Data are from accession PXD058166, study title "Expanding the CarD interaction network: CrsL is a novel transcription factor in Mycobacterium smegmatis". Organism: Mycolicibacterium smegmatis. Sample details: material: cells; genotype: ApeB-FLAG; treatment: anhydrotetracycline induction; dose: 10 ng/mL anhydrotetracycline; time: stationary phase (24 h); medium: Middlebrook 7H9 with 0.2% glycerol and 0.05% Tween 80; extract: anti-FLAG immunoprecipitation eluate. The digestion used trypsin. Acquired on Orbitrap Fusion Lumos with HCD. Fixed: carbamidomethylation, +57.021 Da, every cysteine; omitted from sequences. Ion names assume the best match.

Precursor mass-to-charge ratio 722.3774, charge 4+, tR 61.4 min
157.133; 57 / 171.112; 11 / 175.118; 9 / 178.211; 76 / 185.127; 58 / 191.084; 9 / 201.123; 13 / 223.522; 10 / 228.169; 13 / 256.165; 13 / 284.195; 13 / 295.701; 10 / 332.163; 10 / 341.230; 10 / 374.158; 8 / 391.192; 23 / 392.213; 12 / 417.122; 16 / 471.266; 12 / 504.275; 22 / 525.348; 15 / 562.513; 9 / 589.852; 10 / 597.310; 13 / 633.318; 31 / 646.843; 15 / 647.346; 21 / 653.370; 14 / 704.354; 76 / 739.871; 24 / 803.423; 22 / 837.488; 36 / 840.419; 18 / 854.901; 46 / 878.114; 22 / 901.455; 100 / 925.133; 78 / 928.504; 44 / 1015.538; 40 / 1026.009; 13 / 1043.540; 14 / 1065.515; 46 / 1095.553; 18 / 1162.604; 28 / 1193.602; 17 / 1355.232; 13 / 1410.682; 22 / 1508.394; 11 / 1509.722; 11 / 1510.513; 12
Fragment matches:
a2: 157.133
internal VA: 171.112
y1: 175.118
b2: 185.127
internal IS: 201.123
a3: 228.169
b3: 256.165
internal AIR: 341.230
y3: 391.192
internal DDAD: 417.122
y4: 504.275
b5: 525.348
y10++: 597.310
y5: 633.318
y11++: 646.843
y11++ isotope: 647.346
y6: 704.354
y13++: 739.871
y7: 803.423
b8: 837.488
y15++: 854.901
y24+++: 901.455
y25+++: 925.133
y9: 1065.515
y10: 1193.602
Ranking:
1. LAAIRPSQIDLDDADVKDFVAEISER, 99%
Elemental formula: C125H204N34O44 | Calculated mass: 2885.4771 Da | Precursor mass error: +1.2 ppm | Matched intensity: 63% | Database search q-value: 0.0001 | Protein's organism: Mycolicibacterium smegmatis | Measured neutral mass: 2885.480 Da